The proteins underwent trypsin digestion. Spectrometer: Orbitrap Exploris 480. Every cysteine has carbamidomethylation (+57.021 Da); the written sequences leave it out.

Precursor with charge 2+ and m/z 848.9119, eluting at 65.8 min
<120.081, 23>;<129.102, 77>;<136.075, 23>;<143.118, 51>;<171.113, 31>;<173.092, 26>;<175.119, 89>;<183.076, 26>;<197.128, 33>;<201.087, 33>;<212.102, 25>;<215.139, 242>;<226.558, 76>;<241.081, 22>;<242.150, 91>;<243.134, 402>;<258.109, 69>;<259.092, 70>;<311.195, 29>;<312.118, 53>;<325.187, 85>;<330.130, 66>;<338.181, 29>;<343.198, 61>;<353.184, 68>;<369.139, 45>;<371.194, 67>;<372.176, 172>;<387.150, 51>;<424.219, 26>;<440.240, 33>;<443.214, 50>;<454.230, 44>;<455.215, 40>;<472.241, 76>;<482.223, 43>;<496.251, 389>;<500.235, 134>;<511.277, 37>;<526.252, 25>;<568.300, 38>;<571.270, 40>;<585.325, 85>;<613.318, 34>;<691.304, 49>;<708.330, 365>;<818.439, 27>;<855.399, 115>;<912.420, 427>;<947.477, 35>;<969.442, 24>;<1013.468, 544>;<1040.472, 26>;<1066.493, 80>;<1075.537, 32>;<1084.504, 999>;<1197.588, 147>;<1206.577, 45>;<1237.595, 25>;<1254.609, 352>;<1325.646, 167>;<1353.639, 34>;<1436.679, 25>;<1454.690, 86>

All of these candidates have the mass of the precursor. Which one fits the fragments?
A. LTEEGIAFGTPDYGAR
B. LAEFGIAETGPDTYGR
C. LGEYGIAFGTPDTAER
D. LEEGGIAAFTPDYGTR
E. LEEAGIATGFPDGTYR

Select E (LEEAGIATGFPDGTYR). Matched b and y ion counts: 3 for A, 4 for B, 2 for C, 7 for D and 17 for E.

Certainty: confident, 99%
Matched peaks:
y10: 1084.504
y9: 1013.468
y8: 912.420
b2: 243.134
y4: 496.251
y6: 708.330
y12: 1254.609
a2: 215.139
b3: 372.176
y13: 1325.646
y11: 1197.588
b5: 500.235
y7: 855.399
int(AGI): 242.150
y1: 175.119
y14: 1454.690
a6: 585.325
y10-H2O: 1066.493
a5: 472.241
int(EE): 259.092
int(EAG): 258.109
int(EAGI): 371.194
int(EEA): 330.130
int(GIAT): 343.198
int(EEA-H2O): 312.118
int(EEAG): 387.150
int(GI-CO): 143.118
b4: 443.214
y6-NH3: 691.304
b5-H2O: 482.223
b6: 613.318
int(EA): 201.087
int(GI): 171.113
y2: 338.181
int(EA-H2O): 183.076
int(AT): 173.092
y14-H2O: 1436.679
immonium Y: 136.075
immonium F: 120.081
int(EE-H2O): 241.081